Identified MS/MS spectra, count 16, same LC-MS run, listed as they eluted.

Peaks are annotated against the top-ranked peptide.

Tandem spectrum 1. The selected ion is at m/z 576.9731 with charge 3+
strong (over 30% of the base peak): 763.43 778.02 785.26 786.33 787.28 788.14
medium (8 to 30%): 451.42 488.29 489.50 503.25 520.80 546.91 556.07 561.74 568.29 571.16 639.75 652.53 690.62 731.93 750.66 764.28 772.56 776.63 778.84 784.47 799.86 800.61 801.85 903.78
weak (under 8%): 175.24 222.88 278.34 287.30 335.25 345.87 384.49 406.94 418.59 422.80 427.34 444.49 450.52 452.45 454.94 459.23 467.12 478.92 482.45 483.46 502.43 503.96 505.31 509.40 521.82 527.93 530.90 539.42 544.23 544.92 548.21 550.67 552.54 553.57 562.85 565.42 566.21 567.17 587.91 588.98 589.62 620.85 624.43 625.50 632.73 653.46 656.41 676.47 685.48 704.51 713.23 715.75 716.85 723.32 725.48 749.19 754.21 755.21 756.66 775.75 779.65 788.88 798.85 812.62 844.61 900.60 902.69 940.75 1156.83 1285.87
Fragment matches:
175.24  y(1) +R
459.23  y(7)++
539.42  y(8)++ +C[+57.0215]
620.85  y(9)++ +Y
656.41  y(10)++ +A
489.50  b(2) +[+304.2071]-LA
652.53  b(3) +Y
778.02  b(10)++
624.43  a(3)
784.47  a(4)
571.16  precursor-H2O+++
653.46  b(3) iso1
Peptide call: [+304.2071]-LAYC[+57.0215]QSEELRR (99%)
Theoretical neutral mass: 1727.8949 Da | Precursor neutral mass: 1727.897 Da

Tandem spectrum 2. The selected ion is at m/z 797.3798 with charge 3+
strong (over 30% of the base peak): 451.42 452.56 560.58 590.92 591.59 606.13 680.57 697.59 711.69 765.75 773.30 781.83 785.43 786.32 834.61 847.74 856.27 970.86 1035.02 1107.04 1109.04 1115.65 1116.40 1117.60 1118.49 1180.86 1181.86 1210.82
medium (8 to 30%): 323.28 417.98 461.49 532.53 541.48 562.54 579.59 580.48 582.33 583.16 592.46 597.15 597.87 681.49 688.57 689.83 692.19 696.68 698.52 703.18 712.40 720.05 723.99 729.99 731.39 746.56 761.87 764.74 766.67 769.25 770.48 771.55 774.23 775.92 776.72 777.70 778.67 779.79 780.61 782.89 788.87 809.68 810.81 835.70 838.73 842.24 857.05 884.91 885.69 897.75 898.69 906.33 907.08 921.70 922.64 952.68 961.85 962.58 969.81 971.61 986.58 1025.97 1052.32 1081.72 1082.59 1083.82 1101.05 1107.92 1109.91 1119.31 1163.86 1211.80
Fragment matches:
451.42  y(1) +K[+304.2071]
579.59  y(2) +Q
680.57  y(3) +T
809.68  y(4) +E
969.81  y(5) +C[+57.0215]
1180.86  y(7) +PN
590.92  y(7)++
847.74  y(11)++
697.59  b(3) +[+304.2071]-FMN
834.61  b(4) +H
417.98  b(4)++
921.70  b(5) +S
461.49  b(5)++
1081.72  b(6) +C[+57.0215]
541.48  b(6)++
1210.82  b(7) +E
606.13  b(7)++
711.69  b(9)++ +PN
856.27  b(11)++ +C[+57.0215]E
970.86  b(13)++ +TQ
580.48  y(2) iso1
681.49  y(3) iso1
698.52  b(3) iso1
810.81  y(4) iso1
835.70  b(4) iso1
922.64  b(5) iso1
1082.59  b(6) iso1
1181.86  y(7) iso1
1211.80  b(7) iso1
Peptide call: [+304.2071]-FMNHSC[+57.0215]EPNC[+57.0215]ETQK[+304.2071] (99%)
Theoretical neutral mass: 2389.1110 Da | Precursor neutral mass: 2389.118 Da

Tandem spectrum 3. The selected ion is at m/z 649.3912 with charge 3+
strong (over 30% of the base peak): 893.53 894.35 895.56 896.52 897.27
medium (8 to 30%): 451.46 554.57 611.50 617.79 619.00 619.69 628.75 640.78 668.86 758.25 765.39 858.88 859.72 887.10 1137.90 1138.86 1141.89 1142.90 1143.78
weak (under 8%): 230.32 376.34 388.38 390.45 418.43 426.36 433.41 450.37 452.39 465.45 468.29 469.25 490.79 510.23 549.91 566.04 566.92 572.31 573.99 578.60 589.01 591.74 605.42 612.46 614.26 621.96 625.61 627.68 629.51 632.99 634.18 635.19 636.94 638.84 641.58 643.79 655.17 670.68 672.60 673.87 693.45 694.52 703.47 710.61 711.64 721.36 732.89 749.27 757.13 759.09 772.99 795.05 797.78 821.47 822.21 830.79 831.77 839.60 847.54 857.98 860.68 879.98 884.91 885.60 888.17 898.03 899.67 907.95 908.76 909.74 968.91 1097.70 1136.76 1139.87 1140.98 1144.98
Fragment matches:
451.46  y(1) +K[+304.2071]
611.50  y(2) +C[+57.0215]
839.60  y(4) +EV
765.39  y(7)++ +K[+304.2071]EQ
418.43  b(1) +[+304.2071]-I
554.57  b(4)++ +K[+304.2071]EQ
619.00  b(5)++ +E
668.86  b(6)++ +V
612.46  y(2) iso1
Peptide call: [+304.2071]-IK[+304.2071]EQEVC[+57.0215]K[+304.2071] (90%)
Theoretical neutral mass: 1945.1488 Da | Precursor neutral mass: 1945.152 Da

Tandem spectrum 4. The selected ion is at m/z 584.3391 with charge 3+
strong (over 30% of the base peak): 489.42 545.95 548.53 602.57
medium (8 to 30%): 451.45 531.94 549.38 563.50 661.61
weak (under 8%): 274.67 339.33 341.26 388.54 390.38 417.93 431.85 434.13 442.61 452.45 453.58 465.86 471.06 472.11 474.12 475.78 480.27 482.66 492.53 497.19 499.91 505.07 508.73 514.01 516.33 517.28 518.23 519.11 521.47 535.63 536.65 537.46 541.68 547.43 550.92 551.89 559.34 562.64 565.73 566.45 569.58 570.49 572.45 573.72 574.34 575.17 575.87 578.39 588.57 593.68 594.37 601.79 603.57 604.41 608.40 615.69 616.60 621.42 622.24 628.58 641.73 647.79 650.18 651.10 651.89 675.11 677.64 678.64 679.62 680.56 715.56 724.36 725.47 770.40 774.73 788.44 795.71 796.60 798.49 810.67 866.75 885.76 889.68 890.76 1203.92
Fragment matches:
451.45  y(1) +K[+304.2071]
548.53  y(2) +P
661.61  y(3) +L
889.68  y(5) +DI
521.47  b(2) +[+304.2071]-SE
578.39  b(3) +G
725.47  b(4) +F
431.85  b(5)++ +H
489.42  b(6)++ +D
545.95  b(7)++ +I
602.57  b(8)++ +L
651.10  b(9)++ +P
452.45  y(1) iso1
549.38  y(2) iso1
890.76  y(5) iso1
Peptide call: [+304.2071]-SEGFHDILPK[+304.2071] (99%)
Theoretical neutral mass: 1749.9911 Da | Precursor neutral mass: 1749.995 Da

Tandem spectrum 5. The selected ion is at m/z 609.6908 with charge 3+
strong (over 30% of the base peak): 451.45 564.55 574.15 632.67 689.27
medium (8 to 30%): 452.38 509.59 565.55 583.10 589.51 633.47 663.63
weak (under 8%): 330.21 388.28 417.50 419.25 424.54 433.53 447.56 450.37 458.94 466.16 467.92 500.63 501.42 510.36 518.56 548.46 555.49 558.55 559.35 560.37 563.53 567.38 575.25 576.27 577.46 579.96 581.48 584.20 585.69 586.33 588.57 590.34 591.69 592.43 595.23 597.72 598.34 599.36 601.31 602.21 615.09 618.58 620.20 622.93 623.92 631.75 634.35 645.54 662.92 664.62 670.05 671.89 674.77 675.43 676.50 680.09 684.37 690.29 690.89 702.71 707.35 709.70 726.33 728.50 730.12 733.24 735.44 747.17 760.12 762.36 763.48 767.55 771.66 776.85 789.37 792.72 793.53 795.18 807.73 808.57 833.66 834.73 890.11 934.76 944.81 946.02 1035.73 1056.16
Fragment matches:
451.45  y(1) +K[+304.2071]
564.55  y(2) +L
663.63  y(3) +V
792.72  y(4) +E
620.20  y(8)++
589.51  b(4)
833.66  b(6) +PM[+15.9949]
934.76  b(7) +T
467.92  b(7)++
518.56  b(8)++ +T
583.10  b(9)++ +E
632.67  b(10)++ +V
689.27  b(11)++ +L
509.59  b(8)-H2O++
574.15  b(9)-H2O++
452.38  y(1) iso1
565.55  y(2) iso1
590.34  b(4) iso1
664.62  y(3) iso1
793.53  y(4) iso1
Peptide call: [+304.2071]-GGGLPM[+15.9949]TTEVLK[+304.2071] (99%)
Theoretical neutral mass: 1826.0469 Da | Precursor neutral mass: 1826.051 Da

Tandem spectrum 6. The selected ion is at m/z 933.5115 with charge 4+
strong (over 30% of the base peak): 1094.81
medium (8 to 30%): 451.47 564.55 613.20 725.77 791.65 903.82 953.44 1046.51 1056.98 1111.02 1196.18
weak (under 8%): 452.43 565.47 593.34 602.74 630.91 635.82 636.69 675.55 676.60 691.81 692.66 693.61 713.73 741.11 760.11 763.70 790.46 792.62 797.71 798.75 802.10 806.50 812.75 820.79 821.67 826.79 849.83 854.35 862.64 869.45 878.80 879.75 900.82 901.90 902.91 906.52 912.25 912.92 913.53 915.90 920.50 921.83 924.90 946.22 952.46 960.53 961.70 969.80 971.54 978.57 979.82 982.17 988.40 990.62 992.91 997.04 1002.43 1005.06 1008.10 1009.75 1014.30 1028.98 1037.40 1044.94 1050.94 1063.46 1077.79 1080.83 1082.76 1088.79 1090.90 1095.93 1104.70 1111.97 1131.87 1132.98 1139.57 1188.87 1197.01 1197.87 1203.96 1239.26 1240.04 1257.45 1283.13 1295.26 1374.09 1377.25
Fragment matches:
451.47  y(1) +K[+304.2071]
564.55  y(2) +L
692.66  y(3) +Q
763.70  y(4) +A
979.82  y(6) +TD
1080.83  y(7) +T
613.20  b(5)++
725.77  b(7)++ +PQ
903.82  b(10)++ +PC[+57.0215]V
953.44  b(11)++ +V
1046.51  b(13)++ +SV
1111.02  b(14)++ +E
452.43  y(1) iso1
565.47  y(2) iso1
693.61  y(3) iso1
Peptide call: [+304.2071]-VVEC[+57.0215]K[+304.2071]PQPC[+57.0215]VVSVEGLSSSTTDAQLK[+304.2071] (99%)
Theoretical neutral mass: 3730.0103 Da | Precursor neutral mass: 3730.017 Da

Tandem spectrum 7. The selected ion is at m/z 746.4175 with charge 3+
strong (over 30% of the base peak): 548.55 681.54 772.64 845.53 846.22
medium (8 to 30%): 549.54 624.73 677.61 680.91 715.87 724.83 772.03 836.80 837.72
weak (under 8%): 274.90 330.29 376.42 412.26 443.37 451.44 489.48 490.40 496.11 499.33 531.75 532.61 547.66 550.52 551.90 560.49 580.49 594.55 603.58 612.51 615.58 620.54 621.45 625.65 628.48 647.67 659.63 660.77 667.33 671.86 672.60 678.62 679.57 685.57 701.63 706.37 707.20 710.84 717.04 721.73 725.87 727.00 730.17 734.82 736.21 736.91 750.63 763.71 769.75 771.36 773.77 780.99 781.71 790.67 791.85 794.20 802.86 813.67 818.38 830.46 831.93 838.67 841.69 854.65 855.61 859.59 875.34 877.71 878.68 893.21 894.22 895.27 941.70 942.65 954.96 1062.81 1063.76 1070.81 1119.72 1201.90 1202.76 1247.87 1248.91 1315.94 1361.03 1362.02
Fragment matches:
451.44  y(1) +K[+304.2071]
548.55  y(2) +P
677.61  y(3) +E
790.67  y(4) +L
877.71  y(5) +S
701.63  y(10)++
376.42  b(1) +[+304.2071]-A
489.48  b(2) +L
620.54  b(3) +M
1062.81  b(7)
1247.87  b(9) +GQ
624.73  b(9)++
680.91  b(10)++ +L
724.83  b(11)++ +S
780.99  b(12)++ +L
845.53  b(13)++ +E
659.63  y(3)-H2O
772.03  b(12)-H2O++
836.80  b(13)-H2O++ or b(5)
490.40  b(2) iso1
549.54  y(2) iso1
621.45  b(3) iso1
660.77  y(3)-H2O iso1
678.62  y(3) iso1
791.85  y(4) iso1
878.68  y(5) iso1
1063.76  b(7) iso1
1248.91  b(9) iso1
Peptide call: [+304.2071]-ALMESPEGQLSLEPK[+304.2071] (99%)
Theoretical neutral mass: 2236.2270 Da | Precursor neutral mass: 2236.231 Da

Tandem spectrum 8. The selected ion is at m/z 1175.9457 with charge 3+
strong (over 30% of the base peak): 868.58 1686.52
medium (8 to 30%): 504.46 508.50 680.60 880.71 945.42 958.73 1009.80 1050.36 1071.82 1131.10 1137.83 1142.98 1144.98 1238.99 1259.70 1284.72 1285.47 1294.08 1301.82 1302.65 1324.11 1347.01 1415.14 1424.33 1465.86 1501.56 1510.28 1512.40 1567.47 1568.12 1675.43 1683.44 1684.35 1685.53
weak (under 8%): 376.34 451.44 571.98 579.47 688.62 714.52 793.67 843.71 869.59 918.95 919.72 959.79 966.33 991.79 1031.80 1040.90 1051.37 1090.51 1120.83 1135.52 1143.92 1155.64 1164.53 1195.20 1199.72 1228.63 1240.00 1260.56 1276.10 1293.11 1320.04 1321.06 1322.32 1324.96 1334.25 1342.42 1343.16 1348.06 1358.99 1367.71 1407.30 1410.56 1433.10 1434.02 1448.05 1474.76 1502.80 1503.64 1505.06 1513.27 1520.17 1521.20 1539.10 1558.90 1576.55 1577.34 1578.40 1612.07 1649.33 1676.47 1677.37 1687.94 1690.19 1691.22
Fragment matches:
451.44  y(1) +K[+304.2071]
508.50  y(2) +G
579.47  y(3) +A
680.60  y(4) +T
793.67  y(5) +L
880.71  y(6) +S
1009.80  y(7) +E
1137.83  y(8) +Q
1238.99  y(9) +T
1284.72  y(22)++
1342.42  y(23)++ +D
376.34  b(1) +[+304.2071]-A
504.46  b(2) +Q
843.71  b(5) +PLE
958.73  b(6) +D
1071.82  b(7) +L
1347.01  b(10) +AGF
1448.05  b(11) +T
1690.19  b(13) +EL
1144.98  b(19)++
1324.11  b(22)++ +TQE
991.79  y(7)-H2O
1120.83  y(8)-NH3
959.79  b(6) iso1
1240.00  y(9) iso1
1348.06  b(10) iso1
1691.22  b(13) iso1
Peptide call: [+304.2071]-AQPLEDLAGFTELSETSGHTQESLTAGK[+304.2071] (99%)
Theoretical neutral mass: 3524.8132 Da | Precursor neutral mass: 3524.815 Da

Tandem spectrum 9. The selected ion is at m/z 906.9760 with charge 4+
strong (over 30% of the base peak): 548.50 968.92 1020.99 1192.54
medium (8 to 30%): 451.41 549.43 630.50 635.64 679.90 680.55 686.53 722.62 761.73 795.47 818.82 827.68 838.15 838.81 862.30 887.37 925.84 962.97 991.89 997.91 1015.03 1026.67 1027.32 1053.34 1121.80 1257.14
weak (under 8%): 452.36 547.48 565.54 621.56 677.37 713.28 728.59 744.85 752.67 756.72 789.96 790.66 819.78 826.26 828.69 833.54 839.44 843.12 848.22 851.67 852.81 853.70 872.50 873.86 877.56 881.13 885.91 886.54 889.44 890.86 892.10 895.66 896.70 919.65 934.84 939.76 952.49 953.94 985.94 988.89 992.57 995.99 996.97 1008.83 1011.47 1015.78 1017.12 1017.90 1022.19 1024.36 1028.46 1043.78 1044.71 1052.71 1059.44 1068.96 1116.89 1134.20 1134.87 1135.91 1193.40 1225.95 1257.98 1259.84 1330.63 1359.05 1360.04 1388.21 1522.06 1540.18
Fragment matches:
451.41  y(1) +K[+304.2071]
548.50  y(2) +P
635.64  y(3) +S
722.62  y(4) +S
851.67  y(5) +E
838.15  y(9)++
1024.36  y(13)++
1134.20  y(15)++ +YG
1020.99  y(22)+++
565.54  b(2) +[+304.2071]-FI
728.59  b(3) +Y
827.68  b(4) +V
1259.84  b(8)
630.50  b(8)++
761.73  b(10)++ +VY
818.82  b(12)++ +GG
862.30  b(13)++ +S
1192.54  b(16)++ +LDK[+304.2071]
1257.14  b(17)++ +E
547.48  b(2)-H2O
549.43  y(2) iso1
828.69  b(4) iso1
Peptide call: [+304.2071]-FIYVSTDEVYGGSLDK[+304.2071]EFDESSPK[+304.2071] (99%)
Theoretical neutral mass: 3623.8705 Da | Precursor neutral mass: 3623.875 Da

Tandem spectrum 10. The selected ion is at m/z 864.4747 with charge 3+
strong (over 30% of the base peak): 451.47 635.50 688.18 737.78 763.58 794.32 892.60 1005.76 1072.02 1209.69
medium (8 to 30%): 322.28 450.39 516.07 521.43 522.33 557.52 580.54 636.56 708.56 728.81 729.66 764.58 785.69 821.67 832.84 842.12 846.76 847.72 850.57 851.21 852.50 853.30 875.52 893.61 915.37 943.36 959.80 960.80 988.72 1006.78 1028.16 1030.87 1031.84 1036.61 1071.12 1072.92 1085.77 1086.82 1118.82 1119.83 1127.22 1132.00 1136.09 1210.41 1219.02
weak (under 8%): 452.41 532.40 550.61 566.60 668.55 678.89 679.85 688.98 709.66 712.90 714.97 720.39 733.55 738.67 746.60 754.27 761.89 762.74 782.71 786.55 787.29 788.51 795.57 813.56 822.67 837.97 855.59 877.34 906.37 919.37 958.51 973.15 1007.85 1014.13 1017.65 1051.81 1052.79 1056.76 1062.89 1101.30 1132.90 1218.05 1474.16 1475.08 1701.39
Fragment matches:
322.28  y(2) +FR
450.39  y(3) +Q
521.43  y(4) +A
635.50  y(5) +N
763.58  y(6) +Q
892.60  y(7) +E
1005.76  y(8) +L
1118.82  y(9) +L
532.40  b(2) +[+304.2071]-QV
733.55  b(4) +SN
846.76  b(5) +L
959.80  b(6) +L
1132.00  b(8) +AT
688.18  b(10)++ +NE
1474.16  b(11) +V
737.78  b(11)++
794.32  b(12)++ +L
850.57  b(13)++ +L
915.37  b(14)++ +E
1072.02  b(17)++ +QNA
1136.09  b(18)++ +Q
746.60  y(6)-NH3
875.52  y(7)-NH3
988.72  y(8)-NH3
728.81  b(11)-H2O++
906.37  b(14)-H2O++
1062.89  b(17)-H2O++
1030.87  y(18)++ or b(7)
636.56  y(5) iso1
764.58  y(6) iso1
847.72  b(5) iso1
893.61  y(7) iso1
960.80  b(6) iso1
1006.78  y(8) iso1
1119.83  y(9) iso1
1132.90  b(8) iso1
1475.08  b(11) iso1
Peptide call: [+304.2071]-QVSNLLATNEVLLEQNAQFR (99%)
Theoretical neutral mass: 2590.4040 Da | Precursor neutral mass: 2590.402 Da

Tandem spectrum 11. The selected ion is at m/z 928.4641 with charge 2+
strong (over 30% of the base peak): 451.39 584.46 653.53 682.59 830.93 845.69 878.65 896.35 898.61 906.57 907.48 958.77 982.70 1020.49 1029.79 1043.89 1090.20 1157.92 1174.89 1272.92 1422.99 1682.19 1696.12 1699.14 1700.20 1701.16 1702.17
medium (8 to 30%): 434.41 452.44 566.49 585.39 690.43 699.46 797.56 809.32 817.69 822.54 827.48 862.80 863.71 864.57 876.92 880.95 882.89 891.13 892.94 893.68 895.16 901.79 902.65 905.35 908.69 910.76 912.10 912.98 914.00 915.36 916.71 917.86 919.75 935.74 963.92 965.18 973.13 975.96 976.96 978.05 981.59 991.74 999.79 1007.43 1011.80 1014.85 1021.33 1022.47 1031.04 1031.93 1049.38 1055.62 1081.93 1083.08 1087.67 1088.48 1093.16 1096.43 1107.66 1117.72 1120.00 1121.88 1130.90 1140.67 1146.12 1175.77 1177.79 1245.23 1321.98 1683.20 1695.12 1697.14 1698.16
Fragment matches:
584.46  y(4)
699.46  y(5) +D
898.61  y(7) +AQ
1174.89  y(9) +YL
1321.98  y(10) +F
1422.99  y(11) +T
434.41  b(1) +[+304.2071]-E
682.59  b(3) +TF
845.69  b(4) +Y
958.77  b(5) +L
1029.79  b(6) +A
1157.92  b(7) +Q
1272.92  b(8) +D
1682.19  b(11) +FFD
566.49  y(4)-H2O
817.69  a(4)
1011.80  y(8) or b(6)-H2O
919.75  precursor-H2O++
585.39  y(4) iso1
1175.77  y(9) iso1
1683.20  b(11) iso1
Peptide call: [+304.2071]-ETFYLAQDFFDR (99%)
Theoretical neutral mass: 1854.9113 Da | Precursor neutral mass: 1854.914 Da

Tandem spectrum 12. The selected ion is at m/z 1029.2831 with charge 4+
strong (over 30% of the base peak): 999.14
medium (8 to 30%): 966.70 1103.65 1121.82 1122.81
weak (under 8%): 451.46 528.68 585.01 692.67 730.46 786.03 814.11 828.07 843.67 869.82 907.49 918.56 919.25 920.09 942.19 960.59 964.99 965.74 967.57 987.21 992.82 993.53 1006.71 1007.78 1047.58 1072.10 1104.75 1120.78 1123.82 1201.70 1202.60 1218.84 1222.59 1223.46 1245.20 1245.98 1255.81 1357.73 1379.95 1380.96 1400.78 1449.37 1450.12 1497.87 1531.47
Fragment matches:
528.68  y(4)++
692.67  y(7)++ +SQI
964.99  y(12)++
1006.71  b(5)
1121.82  b(6) +D
1103.65  b(6)-H2O
1007.78  b(5) iso1
1104.75  b(6)-H2O iso1
1122.81  b(6) iso1
Peptide call: [+304.2071]-YFDLYDPPPDVSC[+57.0215]VDVDTNTISQIGDK[+304.2071]K[+304.2071] (90%)
Theoretical neutral mass: 4113.1074 Da | Precursor neutral mass: 4113.103 Da

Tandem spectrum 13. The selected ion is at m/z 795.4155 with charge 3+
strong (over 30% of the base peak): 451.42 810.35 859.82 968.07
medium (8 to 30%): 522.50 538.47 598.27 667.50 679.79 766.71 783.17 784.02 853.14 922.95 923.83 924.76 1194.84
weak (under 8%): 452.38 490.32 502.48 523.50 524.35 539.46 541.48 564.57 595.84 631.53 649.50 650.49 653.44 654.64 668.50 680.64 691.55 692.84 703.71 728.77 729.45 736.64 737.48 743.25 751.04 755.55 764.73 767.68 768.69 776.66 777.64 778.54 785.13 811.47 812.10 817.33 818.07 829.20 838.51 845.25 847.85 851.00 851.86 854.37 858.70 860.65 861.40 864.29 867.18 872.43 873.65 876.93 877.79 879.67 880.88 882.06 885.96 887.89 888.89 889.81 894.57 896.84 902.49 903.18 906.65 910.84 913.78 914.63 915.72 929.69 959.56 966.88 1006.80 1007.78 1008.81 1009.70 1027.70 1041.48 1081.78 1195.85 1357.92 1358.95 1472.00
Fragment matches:
451.42  y(1) +K[+304.2071]
538.47  y(2) +S
667.50  y(3) +E
766.71  y(4) +V
1027.70  y(6) +NF
691.55  b(3) +[+304.2071]-EQE
1194.84  b(7)
598.27  b(7)++
679.79  b(8)++ +Y
810.35  b(10)++ +NF
859.82  b(11)++ +V
923.83  b(12)++ +E
649.50  y(3)-H2O
452.38  y(1) iso1
539.46  y(2) iso1
668.50  y(3) iso1
767.68  y(4) iso1
1195.85  b(7) iso1
Peptide call: [+304.2071]-EQEFQDIYNFVESK[+304.2071] (99%)
Theoretical neutral mass: 2383.2193 Da | Precursor neutral mass: 2383.225 Da

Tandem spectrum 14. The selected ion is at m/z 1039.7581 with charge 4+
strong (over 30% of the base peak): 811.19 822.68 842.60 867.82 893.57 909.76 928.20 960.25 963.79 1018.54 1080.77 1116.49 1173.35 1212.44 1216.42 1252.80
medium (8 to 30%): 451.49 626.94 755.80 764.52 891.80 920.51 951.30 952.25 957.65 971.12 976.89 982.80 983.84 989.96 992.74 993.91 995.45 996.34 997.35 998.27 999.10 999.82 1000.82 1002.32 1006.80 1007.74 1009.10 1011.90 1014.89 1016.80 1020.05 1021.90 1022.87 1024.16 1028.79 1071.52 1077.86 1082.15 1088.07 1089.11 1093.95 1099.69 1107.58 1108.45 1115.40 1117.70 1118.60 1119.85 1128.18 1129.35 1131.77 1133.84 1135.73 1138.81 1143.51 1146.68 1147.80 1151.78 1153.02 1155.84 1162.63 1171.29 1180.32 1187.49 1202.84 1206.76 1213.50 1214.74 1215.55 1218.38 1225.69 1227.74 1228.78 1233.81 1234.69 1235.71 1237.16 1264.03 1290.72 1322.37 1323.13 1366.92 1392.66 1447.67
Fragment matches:
764.52  y(6)
893.57  y(7) +E
992.74  y(8) +V
1252.80  y(10) +PY
1366.92  y(11) +N
842.60  y(14)++ +PGY
928.20  y(16)++ +GN
963.79  y(17)++ +A
999.10  y(18)++ +A
1119.85  y(20)++ +QL
1212.44  y(22)++ +NA
822.68  b(5)
909.76  b(6) +S
1006.80  b(7) +P
1077.86  b(8) +A
811.19  b(13)++
867.82  b(14)++ +L
960.25  b(16)++ +NA
1080.77  b(18)++ +QL
1116.49  b(19)++ +A
1151.78  b(20)++ +A
1180.32  b(21)++ +G
1007.74  b(7) iso1
Peptide call: [+304.2071]-IADAFSPASVDNQLNAQLAAGNPGYNPYVEC[+57.0215]QDSVR (90%)
Theoretical neutral mass: 4154.9928 Da | Precursor neutral mass: 4155.003 Da

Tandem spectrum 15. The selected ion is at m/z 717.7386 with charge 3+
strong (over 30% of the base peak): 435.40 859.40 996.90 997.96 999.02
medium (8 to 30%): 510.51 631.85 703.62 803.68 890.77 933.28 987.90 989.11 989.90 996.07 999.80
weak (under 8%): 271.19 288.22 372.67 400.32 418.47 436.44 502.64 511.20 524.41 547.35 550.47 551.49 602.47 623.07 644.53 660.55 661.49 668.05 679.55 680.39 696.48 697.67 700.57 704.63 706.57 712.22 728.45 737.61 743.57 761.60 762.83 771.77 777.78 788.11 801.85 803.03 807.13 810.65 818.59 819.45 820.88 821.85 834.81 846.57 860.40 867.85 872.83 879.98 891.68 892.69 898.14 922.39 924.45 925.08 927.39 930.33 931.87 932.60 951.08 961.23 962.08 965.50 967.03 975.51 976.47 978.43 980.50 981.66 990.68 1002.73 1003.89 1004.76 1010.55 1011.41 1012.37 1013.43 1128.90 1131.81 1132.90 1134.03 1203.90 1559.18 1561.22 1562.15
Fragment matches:
435.40  y(3) +FLR
550.47  y(4) +D
679.55  y(5) +E
510.51  y(8)++ +AIR
631.85  y(10)++ +LE
867.85  y(14)++
547.35  b(2) +[+304.2071]-LE
660.55  b(3) +L
890.77  b(5) +TE
1003.89  b(6) +L
1132.90  b(7) +E
801.85  b(11)++
859.40  b(12)++ +D
932.60  b(13)++ +F
989.11  b(14)++ +L
818.59  y(6)-NH3
1002.73  y(8)-NH3
743.57  b(4)-H2O
436.44  y(3) iso1
551.49  y(4) iso1
680.39  y(5) iso1
819.45  y(6)-NH3 iso1
891.68  b(5) iso1
1004.76  b(6) iso1
1134.03  b(7) iso1
Peptide call: [+304.2071]-LELTELEAIREDFLR (99%)
Theoretical neutral mass: 2150.1908 Da | Precursor neutral mass: 2150.194 Da

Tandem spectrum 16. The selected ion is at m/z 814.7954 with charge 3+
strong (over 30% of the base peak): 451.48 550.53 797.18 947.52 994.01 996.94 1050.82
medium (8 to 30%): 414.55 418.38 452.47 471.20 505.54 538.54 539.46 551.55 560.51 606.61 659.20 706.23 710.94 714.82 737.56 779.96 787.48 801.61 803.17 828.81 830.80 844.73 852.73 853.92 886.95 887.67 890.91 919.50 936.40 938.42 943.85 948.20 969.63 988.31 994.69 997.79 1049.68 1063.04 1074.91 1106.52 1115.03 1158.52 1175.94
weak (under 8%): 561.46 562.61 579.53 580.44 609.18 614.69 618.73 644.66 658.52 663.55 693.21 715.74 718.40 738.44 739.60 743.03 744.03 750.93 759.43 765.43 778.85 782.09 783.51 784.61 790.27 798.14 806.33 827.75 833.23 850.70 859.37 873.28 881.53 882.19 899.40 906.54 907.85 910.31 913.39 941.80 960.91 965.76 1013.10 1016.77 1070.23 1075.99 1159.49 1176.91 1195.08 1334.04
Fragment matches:
451.48  y(1) +K[+304.2071]
550.53  y(2) +V
663.55  y(3) +L
418.38  b(1) +[+304.2071]-I
644.66  b(3) +LI
830.80  b(5) +GE
943.85  b(6) +L
1074.91  b(7) +M
1175.94  b(8) +T
1334.04  b(10) +SA
710.94  b(11)++ +S
890.91  b(14)++ +DED
996.94  b(16)++ +LV
452.47  y(1) iso1
551.55  y(2) iso1
1075.99  b(7) iso1
1176.91  b(8) iso1
Peptide call: [+304.2071]-ILIGELMTSASDEDLVK[+304.2071] (99%)
Theoretical neutral mass: 2441.3584 Da | Precursor neutral mass: 2441.364 Da

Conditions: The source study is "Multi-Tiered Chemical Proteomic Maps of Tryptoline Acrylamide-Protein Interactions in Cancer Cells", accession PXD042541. Organism of origin: Homo sapiens. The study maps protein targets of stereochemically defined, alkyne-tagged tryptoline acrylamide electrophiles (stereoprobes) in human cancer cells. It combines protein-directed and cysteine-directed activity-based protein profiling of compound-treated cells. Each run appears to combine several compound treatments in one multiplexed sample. Recorded for this sample: strain: Ramos; material: cells. Peptides were generated by digestion with trypsin. Acquired with CID fragmentation. Fragment masses are of low resolution, good to about 0.5 m/z.